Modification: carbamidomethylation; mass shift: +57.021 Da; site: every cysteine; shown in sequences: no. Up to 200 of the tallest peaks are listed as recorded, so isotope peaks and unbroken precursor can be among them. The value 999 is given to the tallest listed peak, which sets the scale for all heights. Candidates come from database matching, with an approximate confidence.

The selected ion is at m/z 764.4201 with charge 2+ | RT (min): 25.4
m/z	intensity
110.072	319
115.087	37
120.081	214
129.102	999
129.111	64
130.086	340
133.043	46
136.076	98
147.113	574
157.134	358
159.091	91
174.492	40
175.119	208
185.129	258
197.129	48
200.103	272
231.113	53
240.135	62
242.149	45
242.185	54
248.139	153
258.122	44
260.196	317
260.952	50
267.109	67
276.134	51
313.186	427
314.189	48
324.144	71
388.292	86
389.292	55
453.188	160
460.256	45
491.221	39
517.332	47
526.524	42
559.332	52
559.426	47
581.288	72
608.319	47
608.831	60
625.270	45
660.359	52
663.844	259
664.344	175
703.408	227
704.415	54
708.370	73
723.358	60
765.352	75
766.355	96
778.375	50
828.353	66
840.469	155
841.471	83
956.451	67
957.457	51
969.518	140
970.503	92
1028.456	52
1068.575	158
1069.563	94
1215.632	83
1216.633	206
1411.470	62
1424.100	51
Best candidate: LAQFVEHWEKLK - good; else LAQFVEHWKELK - speculative
Elemental formula: C73H110N18O18; Precursor mass error: +0.7 ppm; Backbone bonds with an ion: 10 of 11; Protein: Spectrin alpha chain, erythrocytic 1 (SPTA1, P02549); Species: Homo sapiens; Measured neutral mass: 1526.826 Da
Peak annotations for the first candidate: imm(H) = 110.072; imm(F) = 120.081; y1-H2O = 129.102; y1-NH3 = 130.086; y1 = 147.113; a2 = 157.134; imm(W) = 159.091; b2 = 185.129; internal-AQ = 200.103; y2-H2O = 242.185; internal-QF-CO = 248.139; y2 = 260.196; internal-EH = 267.109; internal-QF = 276.134; b3 = 313.186; b3 M+1 = 314.189; internal-HW = 324.144; y3 = 388.292; internal-EHW = 453.188; b4 = 460.256; y4 = 517.332; b5 = 559.332; y9^2 = 608.319; y10-NH3^2 = 663.844; y10-NH3^2 M+1 = 664.344; y5 = 703.408; y5 M+1 = 704.415; y6 = 840.469; y6 M+1 = 841.471; y7 = 969.518; y8 = 1068.575; y9 = 1215.632

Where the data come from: The sample was prepared from Homo sapiens. Experimental condition: material: lung tissue; clinical group: adjacent non-tumor lung; method: label-free LC-MS/MS, Q Exactive, basic reversed-phase fractionation; fraction: bRPLC fraction 12. Enzyme used for proteolysis: trypsin. Fragmentation: HCD.